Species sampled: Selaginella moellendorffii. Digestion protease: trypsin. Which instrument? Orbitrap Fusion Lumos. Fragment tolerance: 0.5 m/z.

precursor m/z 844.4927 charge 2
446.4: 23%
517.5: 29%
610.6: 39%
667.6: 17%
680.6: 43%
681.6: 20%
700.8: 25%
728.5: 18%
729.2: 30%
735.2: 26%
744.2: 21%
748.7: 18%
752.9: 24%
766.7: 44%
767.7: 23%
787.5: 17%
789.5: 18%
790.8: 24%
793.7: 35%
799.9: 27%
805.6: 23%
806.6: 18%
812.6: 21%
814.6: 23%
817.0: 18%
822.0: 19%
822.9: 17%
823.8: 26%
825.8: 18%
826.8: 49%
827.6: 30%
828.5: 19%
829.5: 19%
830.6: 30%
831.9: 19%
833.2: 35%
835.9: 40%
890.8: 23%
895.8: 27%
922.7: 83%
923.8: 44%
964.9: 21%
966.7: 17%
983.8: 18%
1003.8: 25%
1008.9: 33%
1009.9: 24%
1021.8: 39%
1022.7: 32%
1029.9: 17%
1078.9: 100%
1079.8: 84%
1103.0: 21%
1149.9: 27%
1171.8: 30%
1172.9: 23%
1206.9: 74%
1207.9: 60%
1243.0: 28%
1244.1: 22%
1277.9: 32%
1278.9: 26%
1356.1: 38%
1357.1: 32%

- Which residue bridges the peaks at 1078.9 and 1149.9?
  Difference 71.0, in line with alanine (A) (residue mass 71.0).

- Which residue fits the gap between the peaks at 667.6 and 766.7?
  The residue mass of valine (V) is 99.1, which matches the gap of 99.1.

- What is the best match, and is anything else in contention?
  AILLAGAGVELYAIASR
Probability: 99%

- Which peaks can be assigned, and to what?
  {"y4": 446.4, "y5": 517.5, "b7": 610.6, "b8": 667.6, "y6": 680.6, "y6 13C": 681.6, "b9-H2O": 748.7, "y15(2+)": 752.9, "b9": 766.7, "b9 13C": 767.7, "y7": 793.7, "prec-H2O(2+)": 835.9, "b10": 895.8, "y8": 922.7, "y8 13C": 923.8, "b11": 1008.9, "b11 13C": 1009.9, "y9": 1021.8, "y9 13C": 1022.7, "y10": 1078.9, "y10 13C": 1079.8, "y11": 1149.9, "b12": 1171.8, "b12 13C": 1172.9, "y12": 1206.9, "y12 13C": 1207.9, "b13": 1243.0, "b13 13C": 1244.1, "y13": 1277.9, "y13 13C": 1278.9, "b14": 1356.1, "b14 13C": 1357.1}